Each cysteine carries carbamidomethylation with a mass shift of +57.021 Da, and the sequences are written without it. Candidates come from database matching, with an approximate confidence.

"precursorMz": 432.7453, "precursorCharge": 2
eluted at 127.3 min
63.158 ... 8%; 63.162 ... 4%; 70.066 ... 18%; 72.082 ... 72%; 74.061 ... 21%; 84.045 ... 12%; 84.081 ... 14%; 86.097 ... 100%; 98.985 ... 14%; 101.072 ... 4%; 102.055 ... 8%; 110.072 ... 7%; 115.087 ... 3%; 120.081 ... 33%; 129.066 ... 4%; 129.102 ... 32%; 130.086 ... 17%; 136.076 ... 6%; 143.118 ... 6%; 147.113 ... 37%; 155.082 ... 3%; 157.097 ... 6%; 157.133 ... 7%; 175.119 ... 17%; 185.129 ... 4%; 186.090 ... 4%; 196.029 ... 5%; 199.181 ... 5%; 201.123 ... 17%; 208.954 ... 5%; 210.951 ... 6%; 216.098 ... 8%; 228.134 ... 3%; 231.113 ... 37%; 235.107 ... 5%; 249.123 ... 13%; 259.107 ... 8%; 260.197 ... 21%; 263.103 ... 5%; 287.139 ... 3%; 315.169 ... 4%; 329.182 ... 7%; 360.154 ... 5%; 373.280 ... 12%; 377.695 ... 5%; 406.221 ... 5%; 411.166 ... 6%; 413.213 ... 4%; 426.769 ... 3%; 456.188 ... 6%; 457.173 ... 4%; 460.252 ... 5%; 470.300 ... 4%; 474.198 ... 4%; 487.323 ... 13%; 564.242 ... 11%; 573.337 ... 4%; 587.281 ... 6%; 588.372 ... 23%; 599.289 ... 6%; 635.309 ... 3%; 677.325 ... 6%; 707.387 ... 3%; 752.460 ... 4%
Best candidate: EFTNLLK
Conf.: 99%
Error: +0.9 ppm
Explained intensity: 53%
Backbone bonds with an ion: 5 of 6
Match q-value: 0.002
Measured neutral mass: 863.476 Da
Fragment matches:
m/z 74.061: imm(T)
m/z 84.045: imm(E-H2O)
m/z 84.081: imm(K-NH3)
m/z 86.097: imm(L/I)
m/z 102.055: a1
m/z 120.081: imm(F)
m/z 129.102: y1-H2O
m/z 130.086: y1-NH3
m/z 147.113: y1
m/z 216.098: internal TN
m/z 228.134: internal NL
m/z 249.123: a2
m/z 259.107: b2-H2O
m/z 260.197: y2
m/z 329.182: internal TNL
m/z 360.154: b3-H2O
m/z 373.280: y3
m/z 470.300: y4-NH3
m/z 474.198: b4-H2O
m/z 487.323: y4
m/z 587.281: b5-H2O
m/z 588.372: y5

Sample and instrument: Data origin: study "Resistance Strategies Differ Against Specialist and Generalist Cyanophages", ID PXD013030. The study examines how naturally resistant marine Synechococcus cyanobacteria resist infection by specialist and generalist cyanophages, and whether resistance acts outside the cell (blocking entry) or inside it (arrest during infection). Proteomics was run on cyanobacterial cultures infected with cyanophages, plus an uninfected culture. Sample details: organism: Synechococcus; treatment: cyanophage infection. Proteins were proteolysed with trypsin. Instrument used: Q Exactive. Fragmentation used: HCD.